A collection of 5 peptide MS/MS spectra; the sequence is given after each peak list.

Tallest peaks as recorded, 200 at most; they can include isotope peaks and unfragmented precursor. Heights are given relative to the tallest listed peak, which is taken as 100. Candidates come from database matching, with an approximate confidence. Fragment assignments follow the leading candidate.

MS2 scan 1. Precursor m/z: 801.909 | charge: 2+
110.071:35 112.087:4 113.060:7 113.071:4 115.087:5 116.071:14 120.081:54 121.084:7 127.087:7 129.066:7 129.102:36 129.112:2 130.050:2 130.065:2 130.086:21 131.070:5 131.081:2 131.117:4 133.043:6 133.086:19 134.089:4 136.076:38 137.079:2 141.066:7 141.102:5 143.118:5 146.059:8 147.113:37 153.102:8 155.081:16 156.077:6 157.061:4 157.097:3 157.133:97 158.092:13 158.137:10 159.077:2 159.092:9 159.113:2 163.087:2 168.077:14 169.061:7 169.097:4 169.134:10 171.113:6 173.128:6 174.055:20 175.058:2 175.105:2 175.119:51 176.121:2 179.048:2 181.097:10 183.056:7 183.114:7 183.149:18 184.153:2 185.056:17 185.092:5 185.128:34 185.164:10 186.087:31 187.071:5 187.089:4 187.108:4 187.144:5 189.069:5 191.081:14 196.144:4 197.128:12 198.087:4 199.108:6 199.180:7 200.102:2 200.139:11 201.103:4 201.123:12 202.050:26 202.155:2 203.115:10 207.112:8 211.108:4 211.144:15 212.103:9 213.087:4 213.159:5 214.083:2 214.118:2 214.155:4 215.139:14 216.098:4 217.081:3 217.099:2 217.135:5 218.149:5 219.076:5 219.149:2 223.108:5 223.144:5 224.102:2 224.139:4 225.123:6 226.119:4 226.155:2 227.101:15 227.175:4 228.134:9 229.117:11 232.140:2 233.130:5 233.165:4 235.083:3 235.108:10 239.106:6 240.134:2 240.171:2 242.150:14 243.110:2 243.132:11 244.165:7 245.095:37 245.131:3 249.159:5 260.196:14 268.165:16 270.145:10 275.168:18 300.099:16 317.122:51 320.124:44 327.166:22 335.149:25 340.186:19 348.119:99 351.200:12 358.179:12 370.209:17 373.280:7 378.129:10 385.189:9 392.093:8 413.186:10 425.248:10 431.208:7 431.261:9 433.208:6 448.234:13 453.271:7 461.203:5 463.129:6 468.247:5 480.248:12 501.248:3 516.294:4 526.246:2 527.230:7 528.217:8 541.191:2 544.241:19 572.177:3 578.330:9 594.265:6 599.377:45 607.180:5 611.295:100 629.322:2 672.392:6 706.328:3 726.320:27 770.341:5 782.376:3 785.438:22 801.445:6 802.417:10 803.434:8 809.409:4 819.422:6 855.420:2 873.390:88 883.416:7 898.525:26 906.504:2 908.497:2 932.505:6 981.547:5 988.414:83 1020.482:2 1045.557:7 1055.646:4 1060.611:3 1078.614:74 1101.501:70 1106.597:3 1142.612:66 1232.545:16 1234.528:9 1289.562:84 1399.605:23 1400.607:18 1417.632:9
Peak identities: 348.119 [b2] | 1078.614 [y10-CH4SO] | 1101.501 [b9] | 1142.612 [y10] | 599.377 [y5] | 320.124 [a2] | 147.113 [y1] | 129.102 [y1-H2O] | 898.525 [y8] | 785.438 [y7] | 130.086 [y1-NH3] | 544.241 [int(PM[Oxidation]LGE)] | 340.186 [int(EIP)] | 260.196 [y2] | 191.081 [a1] | 358.179 [int(IPM[Oxidation])] | 159.092 [imm. W] | 453.271 [int(PELL)] | 373.280 [y3] | 1045.557 [y9] | 433.208 [a3] | 461.203 [b3]
Putative IDs:
1. W[Dioxidation]EIPM[Oxidation]LGEPELLK	good
PTMs: dioxidation on W1 and oxidation on M5

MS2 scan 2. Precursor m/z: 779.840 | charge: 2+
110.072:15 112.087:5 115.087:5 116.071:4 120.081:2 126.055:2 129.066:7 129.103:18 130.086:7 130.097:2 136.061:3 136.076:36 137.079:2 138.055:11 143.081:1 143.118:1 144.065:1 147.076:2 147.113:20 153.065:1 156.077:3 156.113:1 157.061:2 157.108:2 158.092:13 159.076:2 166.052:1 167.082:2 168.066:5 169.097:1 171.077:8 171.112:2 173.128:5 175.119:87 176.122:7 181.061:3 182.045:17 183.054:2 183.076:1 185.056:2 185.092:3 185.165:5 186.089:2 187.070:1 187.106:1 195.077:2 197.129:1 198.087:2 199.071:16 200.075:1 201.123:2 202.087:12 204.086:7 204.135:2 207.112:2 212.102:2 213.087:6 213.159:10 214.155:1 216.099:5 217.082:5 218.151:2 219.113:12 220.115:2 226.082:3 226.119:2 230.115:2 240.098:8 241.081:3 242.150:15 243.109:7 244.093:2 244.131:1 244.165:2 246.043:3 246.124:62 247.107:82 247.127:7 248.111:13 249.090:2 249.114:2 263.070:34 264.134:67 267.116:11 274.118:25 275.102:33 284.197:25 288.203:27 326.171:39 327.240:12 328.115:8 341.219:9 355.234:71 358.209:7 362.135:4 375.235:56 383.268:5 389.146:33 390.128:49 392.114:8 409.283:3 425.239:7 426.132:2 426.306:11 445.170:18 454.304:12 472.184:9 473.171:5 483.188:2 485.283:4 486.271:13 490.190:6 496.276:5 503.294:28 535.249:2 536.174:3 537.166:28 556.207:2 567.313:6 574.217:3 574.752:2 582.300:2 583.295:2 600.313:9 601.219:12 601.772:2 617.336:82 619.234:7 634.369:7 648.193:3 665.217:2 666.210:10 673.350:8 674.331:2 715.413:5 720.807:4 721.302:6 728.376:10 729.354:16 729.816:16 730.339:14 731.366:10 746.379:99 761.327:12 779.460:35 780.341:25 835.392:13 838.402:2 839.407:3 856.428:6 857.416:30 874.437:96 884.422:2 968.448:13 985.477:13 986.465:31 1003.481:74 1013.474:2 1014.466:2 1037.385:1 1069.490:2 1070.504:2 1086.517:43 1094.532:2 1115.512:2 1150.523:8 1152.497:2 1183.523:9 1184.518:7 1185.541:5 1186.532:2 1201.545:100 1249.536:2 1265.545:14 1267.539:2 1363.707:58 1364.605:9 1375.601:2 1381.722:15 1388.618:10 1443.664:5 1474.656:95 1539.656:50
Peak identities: 1201.545 [y10-CH4SO] | 746.379 [y6] | 874.437 [y7] | 175.119 [y1] | 617.336 [y5] | 1003.481 [y8] | 264.134 [a2] | 375.235 [y3] | 390.128 [b3-NH3] | 1086.517 [y9-CH4SO] | 136.076 [imm. Y] | 263.070 [int(DM[Oxidation])] | 275.102 [b2-NH3] | 389.146 [b3-H2O] | 857.416 [y7-NH3] | 503.294 [y4] | 537.166 [b4-NH3] | 288.203 [y2] | 274.118 [b2-H2O] | 729.354 [y6-NH3] | 1265.545 [y10] | 985.477 [y8-H2O] | 486.271 [y4-NH3] | 158.092 [y1-NH3] | 666.210 [b5-NH3] | 728.376 [y6-H2O] | 1364.605 [y11-CH4SO] | 600.313 [y5-NH3] | 392.114 [int(DM[Oxidation]E)] | 1150.523 [y9] | 619.234 [b5-CH4SO] | 176.122 [y1 iso1] | 358.209 [y3-NH3] | 243.109 [int(NQ)] | 856.428 [y7-H2O] | 216.099 [int(QS)] | 112.087 [imm. R-NH3] | 173.128 [int(SL-CO)] | 485.283 [y4-H2O] | 226.082 [int(EN-H2O)] | 426.132 [int(YDM[Oxidation])] | 201.123 [int(SL)] | 244.093 [int(EN)] | 137.079 [imm. Y iso1] | 157.108 [y1-H2O] | 198.087 [int(QS-H2O)]
Putative IDs:
1. QYDM[Oxidation]EQENQSLR via the M+2 peak	firm
PTMs: oxidation on M4

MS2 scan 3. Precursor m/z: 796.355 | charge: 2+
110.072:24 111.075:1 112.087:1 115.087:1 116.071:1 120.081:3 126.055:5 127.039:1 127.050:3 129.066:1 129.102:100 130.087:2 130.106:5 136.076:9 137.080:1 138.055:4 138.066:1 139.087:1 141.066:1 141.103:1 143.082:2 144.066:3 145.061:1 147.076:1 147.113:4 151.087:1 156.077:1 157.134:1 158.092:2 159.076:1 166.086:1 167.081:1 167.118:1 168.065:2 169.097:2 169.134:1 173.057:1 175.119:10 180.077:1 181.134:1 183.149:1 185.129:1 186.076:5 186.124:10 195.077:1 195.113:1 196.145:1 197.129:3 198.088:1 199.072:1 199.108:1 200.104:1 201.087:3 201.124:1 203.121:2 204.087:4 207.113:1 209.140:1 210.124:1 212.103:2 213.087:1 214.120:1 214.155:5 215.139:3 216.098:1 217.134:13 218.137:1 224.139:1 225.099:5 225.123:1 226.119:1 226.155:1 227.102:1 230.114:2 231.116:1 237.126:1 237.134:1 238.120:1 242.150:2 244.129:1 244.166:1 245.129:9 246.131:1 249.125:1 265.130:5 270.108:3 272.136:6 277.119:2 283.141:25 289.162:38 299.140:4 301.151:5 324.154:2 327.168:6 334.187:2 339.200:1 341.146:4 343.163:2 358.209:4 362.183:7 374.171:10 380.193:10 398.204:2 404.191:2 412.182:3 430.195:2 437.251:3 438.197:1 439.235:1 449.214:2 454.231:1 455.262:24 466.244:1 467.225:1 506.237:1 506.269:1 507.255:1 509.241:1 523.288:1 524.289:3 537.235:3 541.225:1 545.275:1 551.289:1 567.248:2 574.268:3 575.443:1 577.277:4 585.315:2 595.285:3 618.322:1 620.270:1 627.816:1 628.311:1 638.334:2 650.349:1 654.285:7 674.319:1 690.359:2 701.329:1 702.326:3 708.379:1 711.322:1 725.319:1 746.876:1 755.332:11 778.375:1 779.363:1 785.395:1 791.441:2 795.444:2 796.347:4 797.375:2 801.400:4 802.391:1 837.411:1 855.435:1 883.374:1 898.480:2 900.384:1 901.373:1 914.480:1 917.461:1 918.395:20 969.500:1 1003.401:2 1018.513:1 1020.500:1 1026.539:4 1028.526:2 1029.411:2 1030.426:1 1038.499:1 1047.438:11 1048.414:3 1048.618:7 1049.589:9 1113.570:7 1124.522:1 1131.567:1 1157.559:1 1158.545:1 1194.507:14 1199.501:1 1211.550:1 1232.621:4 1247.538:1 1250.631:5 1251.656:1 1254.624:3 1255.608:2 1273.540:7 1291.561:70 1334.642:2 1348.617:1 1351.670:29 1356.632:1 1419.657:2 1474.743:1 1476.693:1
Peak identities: 1291.561 [y10] | 289.162 [y2] | 283.141 [b3-H2O] | 918.395 [y7] | 1194.507 [y9] | 755.332 [y6] | 1047.438 [y8] | 380.193 [b4-H2O] | 374.171 [int(PFE)] | 175.119 [y1] | 136.076 [imm. Y] | 654.285 [y5] | 1273.540 [y10-H2O] | 272.136 [y2-NH3] | 301.151 [b3] | 120.081 [imm. F] | 537.235 [int(PFEY)] | 398.204 [b4] | 158.092 [y1-NH3] | 567.248 [y4] | 1419.657 [y11] | 404.191 [y3] | 137.080 [imm. Y iso1] | 112.087 [imm. R-NH3] | 901.373 [y7-NH3] | 545.275 [b5] | 145.061 [a2] | 674.319 [b6] | 701.329 [y11-H2O++] | 900.384 [y7-H2O] | 725.319 [int(PFEYTS)] | 173.057 [b2]
Putative IDs:
1. N[Deamidated]GKPFEYTSYDNR	firm
PTMs: deamidation on N1

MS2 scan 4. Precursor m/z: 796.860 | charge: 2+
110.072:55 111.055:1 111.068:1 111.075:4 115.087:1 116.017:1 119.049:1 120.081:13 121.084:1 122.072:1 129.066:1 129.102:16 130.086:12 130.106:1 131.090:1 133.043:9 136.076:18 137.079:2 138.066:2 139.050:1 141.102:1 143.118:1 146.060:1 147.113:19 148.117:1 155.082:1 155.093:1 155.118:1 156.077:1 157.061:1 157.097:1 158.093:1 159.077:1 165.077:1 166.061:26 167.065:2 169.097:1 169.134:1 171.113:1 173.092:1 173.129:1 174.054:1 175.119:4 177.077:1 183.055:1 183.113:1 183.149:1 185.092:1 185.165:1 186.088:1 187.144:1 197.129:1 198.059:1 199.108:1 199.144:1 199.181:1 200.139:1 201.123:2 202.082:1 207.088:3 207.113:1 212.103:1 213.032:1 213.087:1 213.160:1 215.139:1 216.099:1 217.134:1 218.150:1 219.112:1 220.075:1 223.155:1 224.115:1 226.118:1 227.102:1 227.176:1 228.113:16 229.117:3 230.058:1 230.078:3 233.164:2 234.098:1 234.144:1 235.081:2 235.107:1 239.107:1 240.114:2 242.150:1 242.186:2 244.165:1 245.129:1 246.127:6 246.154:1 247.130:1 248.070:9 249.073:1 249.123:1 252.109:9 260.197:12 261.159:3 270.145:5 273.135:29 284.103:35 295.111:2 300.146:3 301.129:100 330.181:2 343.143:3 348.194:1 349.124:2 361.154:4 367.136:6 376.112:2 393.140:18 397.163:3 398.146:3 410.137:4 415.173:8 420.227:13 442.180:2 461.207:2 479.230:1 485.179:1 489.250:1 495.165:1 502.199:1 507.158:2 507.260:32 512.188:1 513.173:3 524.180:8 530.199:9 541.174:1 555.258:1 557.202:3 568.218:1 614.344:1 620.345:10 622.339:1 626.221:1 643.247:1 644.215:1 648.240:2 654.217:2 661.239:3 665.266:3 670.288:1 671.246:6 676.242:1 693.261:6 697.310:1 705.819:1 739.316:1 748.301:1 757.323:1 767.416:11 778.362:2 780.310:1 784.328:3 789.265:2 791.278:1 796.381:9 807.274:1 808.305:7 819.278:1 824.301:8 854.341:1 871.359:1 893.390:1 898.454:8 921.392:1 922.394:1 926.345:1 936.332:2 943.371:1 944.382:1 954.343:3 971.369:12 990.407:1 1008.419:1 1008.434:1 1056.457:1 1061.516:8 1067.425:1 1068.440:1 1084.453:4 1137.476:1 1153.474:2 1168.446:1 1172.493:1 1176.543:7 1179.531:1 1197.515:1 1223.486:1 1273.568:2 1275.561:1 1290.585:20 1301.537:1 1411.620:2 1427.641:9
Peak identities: 301.129 [b2] | 110.072 [imm. H] | 507.260 [y4] | 273.135 [a2] | 1290.585 [y10] | 147.113 [y1] | 136.076 [imm. Y] | 393.140 [int(NDY)] | 129.102 [y1-H2O] | 120.081 [imm. F] | 420.227 [y3] | 130.086 [y1-NH3] | 971.369 [b7] | 260.197 [y2] | 767.416 [y6] | 620.345 [y5] | 248.070 [int(SC[Carbamidomethyl])] | 1427.641 [y11] | 133.043 [imm. C(cam)] | 530.199 [b4] | 252.109 [int(HN)] | 824.301 [b6] | 415.173 [b3] | 1061.516 [y8] | 898.454 [y7] | 524.180 [int(NDYM)] | 1176.543 [y9] | 367.136 [int(HND)] | 693.261 [b5] | 410.137 [int(DYM)] | 361.154 [int(ISC[Carbamidomethyl])] | 1084.453 [b8] | 111.075 [imm. H iso1] | 398.146 [b3-NH3] | 557.202 [int(DYMF)] | 343.143 [int(ISC[Carbamidomethyl]-H2O)] | 261.159 [int(FI)] | 954.343 [b7-NH3] | 230.078 [int(ND)] | 665.266 [a5] | 513.173 [b4-NH3] | 397.163 [b3-H2O] | 1273.568 [y10-NH3] | 201.123 [int(IS)] | 442.180 [int(YMF)] | 295.111 [int(YM)] | 1153.474 [b9-H2O] | 233.164 [int(FI-CO)] | 242.186 [y2-H2O] | 137.079 [imm. Y iso1] | 330.181 [int(FIS-H2O)] | 348.194 [int(FIS)] | 183.113 [int(IS-H2O)] | 489.250 [y4-H2O] | 512.188 [b4-H2O] | 121.084 [imm. F iso1] | 173.129 [int(IS-CO)] | 148.117 [y1 iso1] | 944.382 [a7 iso1] | 943.371 [a7] | 479.230 [int(MFIS)] | 220.075 [int(SC[Carbamidomethyl]-CO)] | 676.242 [b5-NH3] | 705.819 [y11-NH3++] | 130.106 [y1-H2O iso1] | 807.274 [b6-NH3] | 249.073 [int(SC[Carbamidomethyl]) iso1] | 131.090 [y1-NH3 iso1] | 202.082 [int(ND-CO)] | 224.115 [int(HN-CO)] | 1067.425 [b8-NH3] | 1056.457 [a8] | 230.058 [int(SC[Carbamidomethyl]-H2O)]
Putative IDs:
1. YHNDYMFISC[Carbamidomethyl]IK via the M+2 peak	firm
PTMs: carbamidomethylation on C10
Protein match: Serine/threonine-protein phosphatase 2A activator (LOC118262483, A0A9R0EF00)
Location: 274-285
Organism: Spodoptera frugiperda

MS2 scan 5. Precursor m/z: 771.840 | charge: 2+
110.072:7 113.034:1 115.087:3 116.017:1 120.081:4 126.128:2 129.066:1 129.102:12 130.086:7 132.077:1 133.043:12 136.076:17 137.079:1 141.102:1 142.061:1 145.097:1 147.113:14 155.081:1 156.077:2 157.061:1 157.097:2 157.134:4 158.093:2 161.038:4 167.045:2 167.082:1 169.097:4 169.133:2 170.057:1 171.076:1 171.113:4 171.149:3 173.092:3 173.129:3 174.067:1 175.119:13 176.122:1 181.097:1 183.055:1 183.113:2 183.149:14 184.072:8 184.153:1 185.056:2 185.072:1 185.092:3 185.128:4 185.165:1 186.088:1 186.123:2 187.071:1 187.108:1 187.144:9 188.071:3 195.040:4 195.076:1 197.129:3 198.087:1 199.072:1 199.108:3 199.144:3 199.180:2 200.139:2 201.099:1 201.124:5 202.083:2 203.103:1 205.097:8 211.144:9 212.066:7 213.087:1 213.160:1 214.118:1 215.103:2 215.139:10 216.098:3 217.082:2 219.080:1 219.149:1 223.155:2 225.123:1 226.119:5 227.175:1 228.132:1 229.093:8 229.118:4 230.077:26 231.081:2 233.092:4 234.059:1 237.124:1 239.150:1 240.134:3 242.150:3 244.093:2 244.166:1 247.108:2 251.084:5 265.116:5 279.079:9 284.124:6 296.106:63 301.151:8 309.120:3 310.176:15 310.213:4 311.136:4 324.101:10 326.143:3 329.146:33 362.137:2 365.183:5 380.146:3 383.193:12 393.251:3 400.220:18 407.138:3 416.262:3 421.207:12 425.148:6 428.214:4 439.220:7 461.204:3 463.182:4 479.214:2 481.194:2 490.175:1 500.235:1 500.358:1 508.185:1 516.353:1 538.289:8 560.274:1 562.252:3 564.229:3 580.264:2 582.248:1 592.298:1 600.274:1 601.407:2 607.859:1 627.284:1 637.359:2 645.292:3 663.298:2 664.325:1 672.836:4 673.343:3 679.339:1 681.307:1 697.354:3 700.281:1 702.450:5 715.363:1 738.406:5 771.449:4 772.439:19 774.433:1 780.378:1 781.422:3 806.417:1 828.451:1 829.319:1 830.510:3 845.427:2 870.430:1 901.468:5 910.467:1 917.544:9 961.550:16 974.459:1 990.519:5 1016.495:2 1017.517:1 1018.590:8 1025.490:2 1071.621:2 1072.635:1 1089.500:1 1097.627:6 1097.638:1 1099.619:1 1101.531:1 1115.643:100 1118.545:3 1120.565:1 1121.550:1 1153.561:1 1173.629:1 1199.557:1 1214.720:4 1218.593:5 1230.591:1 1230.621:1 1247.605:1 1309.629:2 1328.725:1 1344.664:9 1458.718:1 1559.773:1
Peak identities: 296.106 [a2] | 136.076 [imm. Y] | 310.176 [y2] | 147.113 [y1] | 129.102 [y1-H2O] | 421.207 [y3-H2O] | 133.043 [a1] | 324.101 [b2] | 538.289 [y4] | 130.086 [y1-NH3] | 439.220 [y3] | 425.148 [b3] | 1218.593 [y10] | 738.406 [y6] | 901.468 [y7] | 380.146 [int(TDY)] | 407.138 [b3-H2O] | 1016.495 [y8] | 637.359 [y5] | 362.137 [int(TDY-H2O)] | 481.194 [int(YTTD)] | 479.214 [int(DYTV)] | 137.079 [imm. Y iso1] | 508.185 [b4-H2O] | 500.235 [y8-NH3++]
Putative IDs:
1. C[Carbamidomethyl]YTTDYTVVEYK via the M+1 peak	good
PTMs: carbamidomethylation on C1

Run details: The study's record names Spodoptera frugiperda and Trichoplusia ni. Proteins were subjected to digestion with trypsin. Charge deconvolution was applied to those fragments whose charge was readable.